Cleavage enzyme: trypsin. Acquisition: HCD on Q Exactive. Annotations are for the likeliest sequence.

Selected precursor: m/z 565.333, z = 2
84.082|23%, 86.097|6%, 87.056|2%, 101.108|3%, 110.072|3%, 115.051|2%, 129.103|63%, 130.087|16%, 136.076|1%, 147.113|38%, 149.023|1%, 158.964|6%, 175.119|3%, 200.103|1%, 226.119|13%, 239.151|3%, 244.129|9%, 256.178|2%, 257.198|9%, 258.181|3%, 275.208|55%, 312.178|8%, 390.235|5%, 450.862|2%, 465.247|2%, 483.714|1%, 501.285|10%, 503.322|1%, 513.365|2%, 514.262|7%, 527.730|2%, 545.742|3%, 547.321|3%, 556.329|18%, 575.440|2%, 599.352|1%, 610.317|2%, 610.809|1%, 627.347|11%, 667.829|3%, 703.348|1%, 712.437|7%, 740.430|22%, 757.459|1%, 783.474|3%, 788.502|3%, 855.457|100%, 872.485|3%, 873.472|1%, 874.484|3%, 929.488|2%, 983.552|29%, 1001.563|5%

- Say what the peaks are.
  {"84.08": "Imm-K-NH3", "86.10": "Imm-L/I", "101.11": "Imm-K", "129.10": "y1-H2O", "130.09": "y1-NH3", "147.11": "y1", "239.15": "b2-NH3", "244.13": "internal DK", "256.18": "b2", "257.20": "y2-H2O", "258.18": "y2-NH3", "275.21": "y2", "390.24": "y3", "503.32": "y4", "514.26": "b4", "556.33": "parent-H2O(2+)", "599.35": "a5", "610.32": "b5-NH3", "627.35": "b5", "712.44": "a6", "740.43": "b6", "855.46": "b7", "874.48": "y7", "983.55": "b8"}

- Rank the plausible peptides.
  #1 VREELIDKK [0.99]

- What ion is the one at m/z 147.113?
  The signal at m/z 147.113 is annotated y1: the last residue (K), charge 1+.

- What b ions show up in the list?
  b2, b4, b5, b6, b7 and b8.

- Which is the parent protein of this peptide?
  Isoleucine--tRNA ligase, cytoplasmic (IARS1, P41252), residues 809 to 817.

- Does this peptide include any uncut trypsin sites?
  2, after R2 and K8.